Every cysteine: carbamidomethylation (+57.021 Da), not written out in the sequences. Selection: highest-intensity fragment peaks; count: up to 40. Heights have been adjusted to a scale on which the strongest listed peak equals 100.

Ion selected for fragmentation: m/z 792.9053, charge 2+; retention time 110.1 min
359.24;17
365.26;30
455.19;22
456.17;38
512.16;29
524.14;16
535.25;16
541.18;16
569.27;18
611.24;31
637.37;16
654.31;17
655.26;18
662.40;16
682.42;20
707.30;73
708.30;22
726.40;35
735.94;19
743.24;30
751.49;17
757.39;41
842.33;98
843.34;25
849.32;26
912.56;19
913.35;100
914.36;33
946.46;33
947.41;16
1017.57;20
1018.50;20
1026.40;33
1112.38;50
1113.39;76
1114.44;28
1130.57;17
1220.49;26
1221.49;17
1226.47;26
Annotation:
913.35: y8
842.33: y7
1113.39: y10
1026.40: y9
914.36: y8 iso1
611.24: y5
365.26: y3
743.24: b7
512.16: y4
1114.44: y10 iso1
1226.47: y11
1220.49: b11
843.34: y7 iso1
455.19: b4-NH3
735.94: y13^2
655.26: b6-NH3
1221.49: b11 iso1
654.31: b6-H2O
541.18: b5-H2O
Peptide call: NPFLSLAACVM[+15.9949]PSR[+6.0201] (99%)
PTMs: oxidation on M11 and a heavy SILAC label on R14
Formula: C62[13C]6H111N19O20S2
Precursor error: +4.1 ppm
Matched intensity: 55%
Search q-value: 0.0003
Protein: Stalled ribosome sensor GCN1 (GCN1, Q92616)
Location: 899-912
Protein's organism: Homo sapiens
Precursor neutral mass: 1583.796 Da

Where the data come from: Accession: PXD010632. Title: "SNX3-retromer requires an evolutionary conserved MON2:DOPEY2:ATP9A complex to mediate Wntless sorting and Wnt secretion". Organism of origin: Homo sapiens. The study identifies interaction partners of the retromer-associated sorting nexin SNX3 in human cells to understand how SNX3-retromer sorts the Wnt chaperone Wntless. GFP, GFP-SNX3 and GFP-SNX12 expressing RPE-1 cells were SILAC-labelled, immunoisolated with GFP traps, pooled and analysed together in one multiplexed LC-MS/MS dataset. The sample: strain: RPE-1; material: cell lysate; extract: GFP nanotrap immunoprecipitation; silac channels: GFP (light), GFP-SNX3 (medium), GFP-SNX12 (heavy). The sample was digested using trypsin. Tandem mass spectra were obtained on LTQ Orbitrap Velos by means of CID fragmentation. The fragment scans are low resolution (about ±0.5 m/z).